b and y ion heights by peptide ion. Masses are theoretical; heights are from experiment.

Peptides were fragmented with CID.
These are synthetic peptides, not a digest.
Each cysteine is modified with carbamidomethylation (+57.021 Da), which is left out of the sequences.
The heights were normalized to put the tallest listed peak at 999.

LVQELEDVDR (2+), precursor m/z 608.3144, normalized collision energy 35
175.1190: 20 (y_1+)
213.1598: 80 (b_2+)
290.1459: 160 (y_2+)
341.2183: 120 (b_3+)
373.6876: 30 (y_6++)
389.2143: 100 (y_3+)
470.2609: 160 (b_4+)
502.2382: 999 (y_8++)
504.2412: 390 (y_4+)
551.7724: 70 (y_9++)
583.3450: 300 (b_5+)
633.2839: 619 (y_5+)
712.3876: 160 (b_6+)
746.3679: 320 (y_6+)
827.4146: 70 (b_7+)
875.4105: 430 (y_7+)
926.4829: 110 (b_8+)
1003.4691: 370 (y_8+)
1041.5099: 50 (b_9+)

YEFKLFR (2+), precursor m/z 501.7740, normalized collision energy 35
175.1190: 42 (y_1+)
282.1868: 14 (y_4++)
293.1132: 402 (b_2+)
322.1874: 166 (y_2+)
355.7210: 541 (y_5++)
414.7182: 14 (b_6++)
420.2423: 125 (y_6++)
435.2714: 583 (y_3+)
440.1816: 69 (b_3+)
563.3664: 278 (y_4+)
568.2766: 28 (b_4+)
681.3607: 42 (b_5+)
710.4348: 999 (y_5+)
828.4291: 28 (b_6+)
839.4774: 42 (y_6+)

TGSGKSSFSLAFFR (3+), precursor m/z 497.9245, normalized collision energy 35
159.0764: 30 (b_2+)
175.1190: 10 (y_1+)
235.1315: 20 (y_3++)
246.1084: 10 (b_3+)
270.6501: 50 (y_4++)
322.1874: 150 (y_2+)
327.1921: 140 (y_5++)
370.7081: 140 (y_6++)
376.6823: 30 (b_8++)
420.1983: 100 (b_9++)
431.2249: 60 (b_5+)
444.2423: 50 (y_7++)
469.2558: 929 (y_3+)
476.7404: 400 (b_10++)
487.7584: 10 (y_8++)
512.2589: 539 (b_11++)
518.2569: 10 (b_6+)
540.2929: 999 (y_4+)
585.7931: 40 (b_12++)
605.2889: 30 (b_7+)
623.8326: 80 (y_11++)
653.3770: 170 (y_5+)
659.3273: 30 (b_13++)
667.3486: 200 (y_12++)
695.8593: 40 (y_13++)
740.4090: 100 (y_6+)
752.3574: 120 (b_8+)
839.3893: 160 (b_9+)
952.4734: 40 (b_10+)
1023.5106: 10 (b_11+)

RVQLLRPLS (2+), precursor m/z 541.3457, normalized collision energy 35
219.1339: 30 (y_2+)
236.6475: 10 (y_4++)
249.1634: 20 (b_4++)
256.1768: 20 (b_2+)
305.7054: 20 (b_5++)
316.1867: 170 (y_3+)
349.7316: 30 (y_6++)
384.2354: 799 (b_3+)
413.7609: 30 (y_7++)
432.2823: 210 (b_7++)
463.2951: 20 (y_8++)
472.2878: 80 (y_4+)
488.8244: 999 (b_8++)
497.3195: 969 (b_4+)
585.3719: 50 (y_5+)
610.4035: 250 (b_5+)
698.4559: 70 (y_6+)
766.5046: 90 (b_6+)
826.5145: 90 (y_7+)
863.5574: 30 (b_7+)
925.5829: 160 (y_8+)

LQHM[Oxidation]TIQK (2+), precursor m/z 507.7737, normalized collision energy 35
147.1128: 30 (y_1+)
242.1499: 250 (b_2+)
275.1714: 40 (y_2+)
370.6916: 10 (b_6++)
379.2088: 120 (b_3+)
387.2024: 929 (y_6++)
388.2554: 40 (y_3+)
434.7209: 50 (b_7++)
451.2317: 130 (y_7++)
489.3031: 310 (y_4+)
526.2442: 90 (b_4+)
627.2919: 80 (b_5+)
636.3385: 210 (y_5+)
740.3760: 100 (b_6+)
773.3975: 999 (y_6+)
868.4346: 130 (b_7+)

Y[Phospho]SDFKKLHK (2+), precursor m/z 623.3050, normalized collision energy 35
263.1790: 20 (y_4++)
284.1717: 110 (y_2+)
327.2265: 50 (y_5++)
331.0690: 480 (b_2+)
361.1333: 20 (b_5++)
397.2558: 160 (y_3+)
400.7607: 240 (y_6++)
425.1808: 20 (b_6++)
446.0959: 100 (b_3+)
458.2742: 120 (y_7++)
481.7228: 30 (b_7++)
501.7902: 90 (y_8++)
525.3508: 400 (y_4+)
550.2523: 999 (b_8++)
593.1643: 350 (b_4+)
653.4457: 130 (y_5+)
721.2593: 50 (b_5+)
800.5141: 450 (y_6+)
849.3542: 190 (b_6+)
915.5411: 20 (y_7+)
962.4383: 170 (b_7+)
1002.5731: 30 (y_8+)
1099.4972: 559 (b_8+)

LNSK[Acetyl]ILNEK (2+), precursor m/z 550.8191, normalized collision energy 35
228.1343: 260 (b_2+)
243.1396: 50 (b_4++)
276.1554: 80 (y_2+)
299.6816: 70 (b_5++)
315.1663: 90 (b_3+)
390.1983: 559 (y_3+)
393.7396: 30 (y_6++)
413.2451: 40 (b_7++)
437.2556: 190 (y_7++)
477.7664: 80 (b_8++)
485.2718: 260 (b_4+)
494.2771: 210 (y_8++)
503.2824: 460 (y_4+)
598.3559: 200 (b_5+)
616.3665: 529 (y_5+)
711.4399: 230 (b_6+)
786.4720: 230 (y_6+)
825.4829: 80 (b_7+)
873.5040: 999 (y_7+)
954.5255: 120 (b_8+)
987.5469: 70 (y_8+)

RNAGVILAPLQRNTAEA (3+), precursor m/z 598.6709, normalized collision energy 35
219.0975: 40 (y_2+)
290.1347: 30 (y_3+)
306.1848: 20 (b_6++)
342.1884: 10 (b_3+)
362.7269: 190 (b_7++)
391.1823: 20 (y_4+)
395.1961: 30 (y_7++)
398.2454: 300 (b_8++)
399.2099: 170 (b_4+)
446.7718: 50 (b_9++)
498.2783: 40 (b_5+)
500.2645: 230 (y_9++)
503.3138: 80 (b_10++)
505.2253: 40 (y_5+)
535.7831: 60 (y_10++)
567.3431: 110 (b_11++)
611.3624: 110 (b_6+)
645.3937: 120 (b_12++)
648.8671: 20 (y_12++)
661.3264: 50 (y_6+)
702.4152: 90 (b_13++)
724.4464: 110 (b_7+)
726.9121: 30 (y_14++)
752.9390: 280 (b_14++)
762.4307: 10 (y_15++)
788.4575: 999 (b_15++)
789.3849: 360 (y_7+)
795.4835: 270 (b_8+)
852.9788: 110 (b_16++)
999.5218: 200 (y_9+)
1070.5588: 20 (y_10+)

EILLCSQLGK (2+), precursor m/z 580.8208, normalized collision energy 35
204.1343: 110 (y_2+)
243.1339: 110 (b_2+)
317.2183: 100 (y_3+)
356.2180: 120 (b_3+)
403.2155: 140 (y_7++)
445.2769: 60 (y_4+)
459.7575: 370 (y_8++)
469.3021: 80 (b_4+)
516.2995: 20 (y_9++)
532.3090: 450 (y_5+)
629.3327: 40 (b_5+)
692.3396: 999 (y_6+)
716.3647: 20 (b_6+)
805.4236: 430 (y_7+)
844.4233: 30 (b_7+)
918.5077: 300 (y_8+)
957.5074: 70 (b_8+)
1014.5289: 30 (b_9+)

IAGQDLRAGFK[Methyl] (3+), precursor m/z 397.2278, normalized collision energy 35
185.1284: 80 (b_2+)
353.2239: 430 (y_6++)
410.7374: 10 (y_7++)
474.7667: 10 (y_8++)
485.2354: 110 (b_5+)
503.2774: 999 (y_9++)
538.7960: 330 (y_10++)